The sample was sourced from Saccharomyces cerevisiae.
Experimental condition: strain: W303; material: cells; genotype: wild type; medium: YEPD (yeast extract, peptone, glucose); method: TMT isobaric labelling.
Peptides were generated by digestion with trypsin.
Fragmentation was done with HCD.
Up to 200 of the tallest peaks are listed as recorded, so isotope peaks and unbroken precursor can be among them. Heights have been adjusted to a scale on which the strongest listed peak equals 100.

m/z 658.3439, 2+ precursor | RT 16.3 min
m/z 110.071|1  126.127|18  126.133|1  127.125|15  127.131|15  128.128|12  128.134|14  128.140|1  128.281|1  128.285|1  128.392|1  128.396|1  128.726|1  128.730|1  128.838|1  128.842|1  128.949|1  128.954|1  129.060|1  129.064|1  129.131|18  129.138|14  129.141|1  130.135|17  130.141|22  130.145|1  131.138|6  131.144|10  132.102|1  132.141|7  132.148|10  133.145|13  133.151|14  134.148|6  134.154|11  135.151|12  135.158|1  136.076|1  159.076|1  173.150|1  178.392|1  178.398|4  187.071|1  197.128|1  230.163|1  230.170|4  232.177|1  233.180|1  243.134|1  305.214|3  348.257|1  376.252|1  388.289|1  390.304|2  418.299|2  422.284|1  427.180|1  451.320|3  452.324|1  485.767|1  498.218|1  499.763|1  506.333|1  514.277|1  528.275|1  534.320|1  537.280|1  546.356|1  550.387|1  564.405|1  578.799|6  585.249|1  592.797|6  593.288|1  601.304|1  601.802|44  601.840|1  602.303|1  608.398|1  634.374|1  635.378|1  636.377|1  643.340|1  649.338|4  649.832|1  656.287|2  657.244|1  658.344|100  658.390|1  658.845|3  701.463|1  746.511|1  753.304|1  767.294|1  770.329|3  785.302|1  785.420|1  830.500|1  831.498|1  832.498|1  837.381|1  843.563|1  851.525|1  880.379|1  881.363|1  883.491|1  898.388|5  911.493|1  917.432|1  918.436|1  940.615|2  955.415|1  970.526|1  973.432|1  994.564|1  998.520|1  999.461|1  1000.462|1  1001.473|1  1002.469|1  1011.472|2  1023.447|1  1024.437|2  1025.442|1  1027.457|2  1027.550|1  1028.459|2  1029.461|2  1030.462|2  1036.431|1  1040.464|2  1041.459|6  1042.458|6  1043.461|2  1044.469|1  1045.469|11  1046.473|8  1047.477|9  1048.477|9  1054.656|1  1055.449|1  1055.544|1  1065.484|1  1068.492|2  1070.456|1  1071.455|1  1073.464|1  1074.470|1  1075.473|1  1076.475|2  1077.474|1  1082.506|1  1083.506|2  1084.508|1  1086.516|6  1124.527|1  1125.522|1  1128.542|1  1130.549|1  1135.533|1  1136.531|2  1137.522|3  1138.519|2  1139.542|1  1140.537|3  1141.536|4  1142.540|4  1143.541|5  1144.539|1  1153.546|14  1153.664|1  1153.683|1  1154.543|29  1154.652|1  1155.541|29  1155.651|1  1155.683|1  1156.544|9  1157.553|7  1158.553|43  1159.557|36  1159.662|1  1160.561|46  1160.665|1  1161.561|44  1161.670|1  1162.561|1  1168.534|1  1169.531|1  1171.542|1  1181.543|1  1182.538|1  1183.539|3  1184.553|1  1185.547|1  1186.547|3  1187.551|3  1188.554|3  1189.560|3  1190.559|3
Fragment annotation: y4 (427.180), y5 (498.218), y6 (585.249), y7 (656.287), y8 (770.329), y9 (898.388), b1 (418.299), b2 (546.356), y8-NH3 (753.304), y9-H2O (880.379), y9-NH3 (881.363), a1 (390.304), precursor-H2O++ (649.338), precursor-NH3++ (649.832), precursor++ (658.344), tag ion (305.214), reporter ion (126.127), reporter ion (126.133), reporter ion (127.125), reporter ion (127.131), reporter ion (128.128), reporter ion (128.134), reporter ion (128.140), reporter ion (129.131), reporter ion (129.138), reporter ion (129.141), reporter ion (130.135), reporter ion (130.141), reporter ion (130.145), reporter ion (131.138), reporter ion (131.144), reporter ion (132.141), reporter ion (132.148), reporter ion (133.145), reporter ion (133.151), reporter ion (134.148), reporter ion (134.154), reporter ion (135.151), reporter ion (135.158), precursor++ isotope (658.845)
Sequences that fit:
* [TMTpro]-IQNASASGEI + a sodium ion in place of a proton (+21.982 Da) (site open) - possible, 40%